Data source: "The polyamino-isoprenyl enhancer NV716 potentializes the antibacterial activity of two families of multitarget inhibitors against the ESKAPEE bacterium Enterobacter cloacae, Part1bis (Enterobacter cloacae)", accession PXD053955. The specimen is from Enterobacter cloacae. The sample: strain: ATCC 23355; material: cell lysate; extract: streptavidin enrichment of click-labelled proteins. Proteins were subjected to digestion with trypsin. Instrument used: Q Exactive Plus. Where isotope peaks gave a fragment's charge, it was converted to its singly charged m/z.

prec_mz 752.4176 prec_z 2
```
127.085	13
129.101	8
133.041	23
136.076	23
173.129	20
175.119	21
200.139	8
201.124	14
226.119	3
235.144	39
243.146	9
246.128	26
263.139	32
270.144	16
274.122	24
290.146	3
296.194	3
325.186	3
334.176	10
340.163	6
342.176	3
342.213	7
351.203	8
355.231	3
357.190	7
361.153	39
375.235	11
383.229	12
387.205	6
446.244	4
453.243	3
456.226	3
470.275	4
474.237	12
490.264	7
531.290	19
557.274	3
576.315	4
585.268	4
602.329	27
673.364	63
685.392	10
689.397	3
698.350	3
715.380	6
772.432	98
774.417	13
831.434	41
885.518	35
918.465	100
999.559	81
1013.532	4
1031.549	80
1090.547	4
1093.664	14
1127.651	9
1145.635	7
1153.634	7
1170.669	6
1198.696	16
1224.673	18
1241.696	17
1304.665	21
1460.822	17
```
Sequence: YVAK[Carbamyl]NIVAAGLADR
Estimated probability: 90%
Also possible: none close
Calculated monoisotopic mass: 1502.8205 Da
Cleavages seen: 10 of 13
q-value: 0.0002
Explained peaks: 175.119 (y1), 290.146 (y2), 531.290 (y5), 602.329 (y6), 673.364 (y7), 772.432 (y8), 885.518 (y9), 999.559 (y10), 1170.669 (y11), 1241.696 (y12), 263.139 (b2), 334.176 (b3), 1153.634 (y11-NH3), 1224.673 (y12-NH3), 715.380 (b6-NH3), 235.144 (a2), 243.146 (AK[Carbamyl] internal), 342.213 (VAK[Carbamyl] internal), 357.190 (AK[Carbamyl]N internal), 470.275 (AK[Carbamyl]NI internal), 136.076 (imm(Y))